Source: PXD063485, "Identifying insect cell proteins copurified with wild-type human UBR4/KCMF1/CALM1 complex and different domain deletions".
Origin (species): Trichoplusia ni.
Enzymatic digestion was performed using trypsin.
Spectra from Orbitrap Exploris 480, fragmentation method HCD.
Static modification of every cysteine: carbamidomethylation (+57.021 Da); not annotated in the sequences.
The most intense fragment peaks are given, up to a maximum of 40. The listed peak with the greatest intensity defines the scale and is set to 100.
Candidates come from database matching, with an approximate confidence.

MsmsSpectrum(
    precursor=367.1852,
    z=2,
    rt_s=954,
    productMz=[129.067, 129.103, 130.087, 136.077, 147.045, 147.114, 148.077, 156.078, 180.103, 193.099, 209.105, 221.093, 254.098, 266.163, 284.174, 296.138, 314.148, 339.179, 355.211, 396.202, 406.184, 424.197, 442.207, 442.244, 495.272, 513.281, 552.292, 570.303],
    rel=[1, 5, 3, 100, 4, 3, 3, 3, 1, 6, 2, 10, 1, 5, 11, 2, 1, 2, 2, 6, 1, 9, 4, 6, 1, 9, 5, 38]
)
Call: YGASAHK
Match confidence: 0.99
Could also be: nothing close
Formula: C32H48N10O10
Share of listed intensity explained: 85%
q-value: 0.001
Source protein: Poly(U)-binding-splicing factor half pint (LOC113503597, A0A7E5WL31)
Residues: 290-296
Protein's organism: Trichoplusia ni
What each peak is:
m/z 129.07: internal-GA
m/z 129.10: y1-H2O
m/z 130.09: y1-NH3
m/z 136.08: imm Y
m/z 147.11: y1
m/z 193.10: a2
m/z 209.11: internal-AH
m/z 221.09: b2
m/z 266.16: y2-H2O
m/z 284.17: y2
m/z 296.14: internal-SAH
m/z 355.21: y3
m/z 442.24: y4
m/z 495.27: y5-H2O
m/z 513.28: y5
m/z 552.29: y6-H2O
m/z 570.30: y6